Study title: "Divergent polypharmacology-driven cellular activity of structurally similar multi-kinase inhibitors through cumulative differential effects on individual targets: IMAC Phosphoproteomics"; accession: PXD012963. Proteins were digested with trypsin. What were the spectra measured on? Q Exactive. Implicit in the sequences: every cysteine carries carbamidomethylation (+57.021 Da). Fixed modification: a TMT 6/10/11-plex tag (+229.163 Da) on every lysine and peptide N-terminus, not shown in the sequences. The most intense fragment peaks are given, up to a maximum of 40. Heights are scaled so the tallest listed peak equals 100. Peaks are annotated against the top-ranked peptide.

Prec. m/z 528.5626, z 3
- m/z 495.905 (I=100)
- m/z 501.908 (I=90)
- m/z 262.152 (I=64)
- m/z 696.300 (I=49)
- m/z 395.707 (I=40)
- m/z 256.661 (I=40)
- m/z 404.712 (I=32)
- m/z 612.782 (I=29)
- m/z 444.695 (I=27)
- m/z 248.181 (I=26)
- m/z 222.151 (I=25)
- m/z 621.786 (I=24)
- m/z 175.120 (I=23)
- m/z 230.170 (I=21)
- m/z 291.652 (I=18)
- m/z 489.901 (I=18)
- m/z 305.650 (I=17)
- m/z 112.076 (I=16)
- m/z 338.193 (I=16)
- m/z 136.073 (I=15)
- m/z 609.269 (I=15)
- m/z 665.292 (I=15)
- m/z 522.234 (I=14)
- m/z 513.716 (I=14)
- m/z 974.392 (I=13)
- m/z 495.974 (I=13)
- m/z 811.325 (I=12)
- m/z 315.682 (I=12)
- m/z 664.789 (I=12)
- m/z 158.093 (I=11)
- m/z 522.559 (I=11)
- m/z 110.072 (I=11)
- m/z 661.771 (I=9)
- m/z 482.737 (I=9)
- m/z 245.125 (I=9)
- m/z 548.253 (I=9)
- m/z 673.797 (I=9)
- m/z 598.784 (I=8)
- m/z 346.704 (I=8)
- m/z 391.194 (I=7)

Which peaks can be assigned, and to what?
175.12 [y1], 262.15 [y2], 391.19 [y3], 522.23 [y4], 609.27 [y5], 696.30 [y6], 811.33 [y7], 974.39 [y8], 222.15 [b2++], 305.65 [b3++], 444.70 [b5++], 661.77 [b9++], 158.09 [y1-NH3], 245.13 [y2-NH3], 256.66 [b3-H3PO4++], 338.19 [b4-H3PO4++], 395.71 [b5-H3PO4++], 482.74 [b7-H3PO4++], 612.78 [b9-H3PO4++], 495.91 [precursor-H3PO4+++], 522.56 [precursor-H2O+++], 230.17 [intact tag]

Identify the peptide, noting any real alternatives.
- GRS[Phospho]YDSSMESR [confident, 99%]

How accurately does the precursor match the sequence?
The error is +0.6 ppm, given a calculated m/z of 528.5623.

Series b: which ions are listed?
b2, b3, b5 and b9.